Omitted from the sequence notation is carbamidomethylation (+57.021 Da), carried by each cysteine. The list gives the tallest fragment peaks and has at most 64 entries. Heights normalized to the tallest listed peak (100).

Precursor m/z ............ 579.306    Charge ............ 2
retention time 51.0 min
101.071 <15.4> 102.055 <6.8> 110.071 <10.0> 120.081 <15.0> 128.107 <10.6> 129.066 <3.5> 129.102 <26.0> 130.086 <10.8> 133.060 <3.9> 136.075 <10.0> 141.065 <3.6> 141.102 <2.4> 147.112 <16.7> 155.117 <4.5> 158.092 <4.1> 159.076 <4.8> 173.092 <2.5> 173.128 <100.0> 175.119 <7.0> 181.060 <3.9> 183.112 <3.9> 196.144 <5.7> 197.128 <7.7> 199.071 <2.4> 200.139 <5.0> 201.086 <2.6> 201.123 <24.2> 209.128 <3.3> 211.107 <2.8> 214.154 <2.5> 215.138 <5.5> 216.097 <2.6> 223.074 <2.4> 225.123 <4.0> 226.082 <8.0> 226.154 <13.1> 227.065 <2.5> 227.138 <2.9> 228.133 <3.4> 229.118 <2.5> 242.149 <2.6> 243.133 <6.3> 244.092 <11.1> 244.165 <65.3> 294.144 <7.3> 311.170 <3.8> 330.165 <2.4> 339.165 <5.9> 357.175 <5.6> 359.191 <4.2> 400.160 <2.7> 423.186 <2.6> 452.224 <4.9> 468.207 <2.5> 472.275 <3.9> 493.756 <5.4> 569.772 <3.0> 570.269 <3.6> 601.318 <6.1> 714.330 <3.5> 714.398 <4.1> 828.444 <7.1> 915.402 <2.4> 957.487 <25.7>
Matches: {"TVENLELDPK": "99%"}
Modifications: none | Molecular formula: C50H84N12O19 | Explained intensity: 69% | Backbone bonds with an ion: 8 of 9 | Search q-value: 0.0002
Fragment assignments: 102.055 (Imm-E), 129.102 (y1-H2O), 130.086 (y1-NH3), 147.112 (y1), 173.128 (a2), 183.112 (b2-H2O), 200.139 (int(NL-CO)), 201.123 (b2), 211.107 (int(VE-H2O)), 215.138 (int(LE-CO)), 216.097 (int(EN-CO)), 225.123 (int(LE-H2O)), 226.082 (int(EN-H2O)), 226.154 (y2-H2O), 227.138 (y2-NH3), 228.133 (int(NL)), 229.118 (int(VE)), 243.133 (int(LE)), 244.092 (int(EN)), 244.165 (y2), 330.165 (b3), 339.165 (int(ENL-H2O)), 357.175 (int(ENL)), 359.191 (y3), 472.275 (y4), 601.318 (y5), 714.398 (y6), 828.444 (y7), 957.487 (y8)

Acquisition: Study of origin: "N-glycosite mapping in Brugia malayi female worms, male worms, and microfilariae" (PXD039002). In terms of species, the sample is from Brugia malayi. Experimental condition: material: microfilariae; time: microfilariae; treatment: PNGase F deglycosylation in 18O water; extract: total tryptic peptides (no enrichment). Enzyme used for proteolysis: trypsin. Instrument used: Q Exactive. Fragmentation used: HCD.